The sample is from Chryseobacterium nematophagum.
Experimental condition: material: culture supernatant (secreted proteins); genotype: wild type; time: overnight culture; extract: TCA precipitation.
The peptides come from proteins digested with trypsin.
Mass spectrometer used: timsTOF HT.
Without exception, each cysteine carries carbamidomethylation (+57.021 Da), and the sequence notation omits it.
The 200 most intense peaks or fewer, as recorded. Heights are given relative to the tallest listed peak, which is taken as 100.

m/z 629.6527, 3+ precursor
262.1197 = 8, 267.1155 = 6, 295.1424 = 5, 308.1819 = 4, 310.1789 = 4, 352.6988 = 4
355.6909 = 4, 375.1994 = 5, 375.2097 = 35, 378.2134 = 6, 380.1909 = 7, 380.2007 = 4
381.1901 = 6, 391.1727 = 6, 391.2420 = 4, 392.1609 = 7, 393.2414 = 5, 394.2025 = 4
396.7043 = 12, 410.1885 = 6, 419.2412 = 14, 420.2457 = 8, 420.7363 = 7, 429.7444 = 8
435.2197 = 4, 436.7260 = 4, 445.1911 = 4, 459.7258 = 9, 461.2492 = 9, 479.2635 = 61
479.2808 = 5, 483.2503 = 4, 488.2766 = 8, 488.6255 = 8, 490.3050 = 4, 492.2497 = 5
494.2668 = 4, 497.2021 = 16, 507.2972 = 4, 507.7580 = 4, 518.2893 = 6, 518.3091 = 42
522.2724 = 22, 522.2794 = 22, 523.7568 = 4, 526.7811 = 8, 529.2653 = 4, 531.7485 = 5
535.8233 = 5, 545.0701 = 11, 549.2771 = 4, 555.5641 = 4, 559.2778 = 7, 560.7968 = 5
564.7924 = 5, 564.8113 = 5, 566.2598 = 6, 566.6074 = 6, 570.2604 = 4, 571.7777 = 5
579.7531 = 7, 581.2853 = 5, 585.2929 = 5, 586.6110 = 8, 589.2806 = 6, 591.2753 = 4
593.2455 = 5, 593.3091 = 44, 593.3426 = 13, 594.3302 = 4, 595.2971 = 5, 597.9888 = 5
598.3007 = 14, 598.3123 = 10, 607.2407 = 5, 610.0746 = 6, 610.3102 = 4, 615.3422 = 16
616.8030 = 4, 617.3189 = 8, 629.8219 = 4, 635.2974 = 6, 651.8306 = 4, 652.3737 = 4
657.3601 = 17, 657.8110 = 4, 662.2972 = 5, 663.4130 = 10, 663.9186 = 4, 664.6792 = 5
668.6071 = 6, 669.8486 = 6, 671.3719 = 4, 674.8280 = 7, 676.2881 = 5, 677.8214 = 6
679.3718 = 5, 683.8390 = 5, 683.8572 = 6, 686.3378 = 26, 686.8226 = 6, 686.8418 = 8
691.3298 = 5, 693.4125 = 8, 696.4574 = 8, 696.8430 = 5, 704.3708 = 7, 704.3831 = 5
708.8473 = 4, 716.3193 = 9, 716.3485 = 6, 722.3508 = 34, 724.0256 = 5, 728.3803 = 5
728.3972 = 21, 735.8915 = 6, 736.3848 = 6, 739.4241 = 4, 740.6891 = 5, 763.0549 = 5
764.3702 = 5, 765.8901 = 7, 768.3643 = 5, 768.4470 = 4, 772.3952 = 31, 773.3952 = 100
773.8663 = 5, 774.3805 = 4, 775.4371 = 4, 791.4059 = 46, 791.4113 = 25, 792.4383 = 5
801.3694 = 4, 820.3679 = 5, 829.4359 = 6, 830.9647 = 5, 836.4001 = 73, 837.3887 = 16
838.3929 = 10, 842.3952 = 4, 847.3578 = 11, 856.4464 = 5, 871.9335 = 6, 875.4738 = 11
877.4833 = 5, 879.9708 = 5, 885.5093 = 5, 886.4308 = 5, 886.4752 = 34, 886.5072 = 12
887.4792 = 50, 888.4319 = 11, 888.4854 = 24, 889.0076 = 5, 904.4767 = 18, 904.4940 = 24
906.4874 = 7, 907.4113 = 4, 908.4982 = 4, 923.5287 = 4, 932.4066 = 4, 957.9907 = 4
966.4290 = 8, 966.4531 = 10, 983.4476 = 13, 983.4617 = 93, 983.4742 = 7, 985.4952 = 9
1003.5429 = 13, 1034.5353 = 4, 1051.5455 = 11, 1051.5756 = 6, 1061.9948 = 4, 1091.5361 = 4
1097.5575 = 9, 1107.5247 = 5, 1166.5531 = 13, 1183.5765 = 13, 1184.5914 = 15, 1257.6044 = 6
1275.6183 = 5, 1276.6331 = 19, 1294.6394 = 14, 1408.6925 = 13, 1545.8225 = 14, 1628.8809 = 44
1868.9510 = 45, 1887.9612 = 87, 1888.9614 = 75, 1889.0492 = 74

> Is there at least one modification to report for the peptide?
None.

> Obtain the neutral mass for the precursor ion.
The expression (m/z − 1.00728) × 3 evaluates to 1885.936 Da.

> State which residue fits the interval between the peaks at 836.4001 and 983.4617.
The spacing of 147.0616 matches phenylalanine (F), whose residue mass is 147.0684.

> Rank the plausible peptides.
EHIVPQSLFNEAFPMK - high

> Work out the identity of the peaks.
262.12 [internal FN] | 375.20 [internal LFN] | 375.21 [y3+] | 380.19 [b3+] | 410.19 [y7-NH3++] | 461.25 [b4-H2O+] | 479.26 [b4+] | 522.27 [y4+] | 593.31 [y5+] | 674.83 [b12-NH3++] | 704.37 [b6+] | 722.35 [y6+] | 773.40 [b7-H2O+] | 774.38 [b7-NH3+] | 791.41 [b7+] | 836.40 [y7+] | 886.48 [b8-H2O+] | 904.49 [b8+] | 966.43 [y8-NH3+] | 983.46 [y8+] | 1034.54 [b9-NH3+] | 1051.55 [b9+] | 1166.55 [y10-NH3+] | 1183.58 [y10+] | 1276.63 [b11-H2O+] | 1294.64 [b11+] | 1408.69 [y12+]

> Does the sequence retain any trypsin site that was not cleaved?
Zero missed sites.

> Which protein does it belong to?
T9SS C-terminal target domain-containing protein (D1631_05290, A0A3M7TDN6), residues 112 to 127 (shared; other genes: 1).